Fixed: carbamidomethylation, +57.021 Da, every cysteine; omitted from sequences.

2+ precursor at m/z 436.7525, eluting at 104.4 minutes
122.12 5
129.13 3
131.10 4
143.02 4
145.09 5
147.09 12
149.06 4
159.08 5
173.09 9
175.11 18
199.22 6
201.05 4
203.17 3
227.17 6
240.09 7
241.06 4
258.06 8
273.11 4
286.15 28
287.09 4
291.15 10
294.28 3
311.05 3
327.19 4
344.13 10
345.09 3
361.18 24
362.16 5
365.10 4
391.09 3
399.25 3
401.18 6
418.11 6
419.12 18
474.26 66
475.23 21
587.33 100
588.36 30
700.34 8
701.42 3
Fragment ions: 145.09 = a2; 159.08 = W immonium; 173.09 = b2; 175.11 = y1; 258.06 = a3; 286.15 = b3; 294.28 = y4++; 344.13 = y2-NH3; 361.18 = y2; 362.16 = y2 M+1; 399.25 = b4; 474.26 = y3; 475.23 = y3 M+1; 587.33 = y4; 588.36 = y4 M+1; 700.34 = y5; 701.42 = y5 M+1
Candidates: {"DGLLLWR": 0.99}
Molecular formula: C41H65N11O10
Calculated mass: 871.4916 Da
Intensity explained: 73%
Bond coverage: 5 of 6
Residues whose order the peaks leave open: D1-G2

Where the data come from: The biological material was derived from Mus musculus. The study asks how the piRNA-guided protein MIWI2 directs de novo DNA methylation of young transposable elements in male foetal germ cells. Anti-HA affinity purifications from foetal testes of mice carrying HA-tagged SPOCD1 were compared with the same purification from wild-type testes to find SPOCD1-associated proteins, with lysates treated with benzonase. Sample details: material: foetal testis; time: embryonic day 16.5; genotype: wild type; treatment: benzonase; extract: anti-HA immunoprecipitation. Proteins were digested with trypsin. MS/MS on Orbitrap Fusion Lumos, fragmentation by HCD. Fragment tolerance: 0.5 m/z.